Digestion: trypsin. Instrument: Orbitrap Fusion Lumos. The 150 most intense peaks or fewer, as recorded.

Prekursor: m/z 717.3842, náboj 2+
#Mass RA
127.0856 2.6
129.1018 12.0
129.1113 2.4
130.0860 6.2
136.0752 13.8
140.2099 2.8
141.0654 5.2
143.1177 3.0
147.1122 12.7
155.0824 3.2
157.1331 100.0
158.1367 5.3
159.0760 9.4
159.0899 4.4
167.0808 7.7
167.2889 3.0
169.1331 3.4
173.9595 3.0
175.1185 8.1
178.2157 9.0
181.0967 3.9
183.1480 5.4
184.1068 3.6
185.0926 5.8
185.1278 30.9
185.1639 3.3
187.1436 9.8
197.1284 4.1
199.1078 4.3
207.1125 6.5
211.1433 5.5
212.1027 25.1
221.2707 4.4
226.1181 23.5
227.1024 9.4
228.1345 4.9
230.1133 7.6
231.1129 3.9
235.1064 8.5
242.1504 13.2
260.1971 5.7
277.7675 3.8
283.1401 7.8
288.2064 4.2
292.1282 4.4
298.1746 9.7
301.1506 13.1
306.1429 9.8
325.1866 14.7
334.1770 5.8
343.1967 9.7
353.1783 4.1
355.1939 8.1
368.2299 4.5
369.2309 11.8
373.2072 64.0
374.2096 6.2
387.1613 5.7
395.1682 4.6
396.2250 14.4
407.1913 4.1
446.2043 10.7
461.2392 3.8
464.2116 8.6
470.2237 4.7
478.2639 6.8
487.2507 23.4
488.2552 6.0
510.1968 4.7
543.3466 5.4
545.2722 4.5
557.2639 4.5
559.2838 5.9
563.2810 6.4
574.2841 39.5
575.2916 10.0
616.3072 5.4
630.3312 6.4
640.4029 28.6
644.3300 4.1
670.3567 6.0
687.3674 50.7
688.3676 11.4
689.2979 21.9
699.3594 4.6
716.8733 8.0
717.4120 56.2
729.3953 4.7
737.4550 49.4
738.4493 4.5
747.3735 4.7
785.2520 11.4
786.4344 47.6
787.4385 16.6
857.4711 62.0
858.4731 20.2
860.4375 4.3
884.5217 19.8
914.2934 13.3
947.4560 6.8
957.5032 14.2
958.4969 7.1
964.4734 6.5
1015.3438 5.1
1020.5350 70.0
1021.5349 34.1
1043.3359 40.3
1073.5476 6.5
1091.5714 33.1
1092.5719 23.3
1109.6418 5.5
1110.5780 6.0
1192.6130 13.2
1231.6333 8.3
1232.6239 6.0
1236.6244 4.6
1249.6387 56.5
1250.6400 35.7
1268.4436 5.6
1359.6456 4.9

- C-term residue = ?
  That is lysine (K).

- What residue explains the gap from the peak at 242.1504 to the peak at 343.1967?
  Taking the difference yields 101.0463, in agreement with threonine (T), residue mass 101.0477.

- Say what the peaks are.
  y1 147.1122, y3 373.2072, y4 487.2507, y5 574.2841, y6 687.3674, y7 786.4344, y8 857.4711, y9 1020.5350, y10 1091.5714, y11 1192.6130, y12 1249.6387, b2 185.1278, b3 242.1504, b4 343.1967, y1-H2O 129.1018, y1-NH3 130.0860, y3-H2O 355.1939, y4-NH3 470.2237, y12-H2O 1231.6333, b4-H2O 325.1866, b5-H2O 396.2250, b6-H2O 559.2838, b8-H2O 729.3953, a2 157.1331, int GT-H2O 141.0654, int GT 159.0760, int NP-CO 184.1068, int PE-CO 199.1078, int AY-CO 207.1125, int NP 212.1027, int PE 227.1024, int GTA 230.1133, int AY 235.1064, int AYA 306.1429, int YAV 334.1770, int TAYA 407.1913, imm. Y 136.0752, a2 13C 158.1367, y3 13C 374.2096, y4 13C 488.2552, y5 13C 575.2916, y6 13C 688.3676, y7 13C 787.4385, y8 13C 858.4731, y9 13C 1021.5349, y10 13C 1092.5719, y12 13C 1250.6400

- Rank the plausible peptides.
  AIGTAYAVLSNPEK
Conf.: 0.99
Competing matches: n/a
Looks chimeric with: GAHEDC[+57.0215]DEEPQFPPPSVIK [z=3] - y2 260.1971, b4 395.1682, b5 510.1968, y5 543.3466, y6 640.4029, y7 737.4550, b7 785.2520, y8 884.5217, b8 914.2934, b9 1043.3359, b11 1268.4436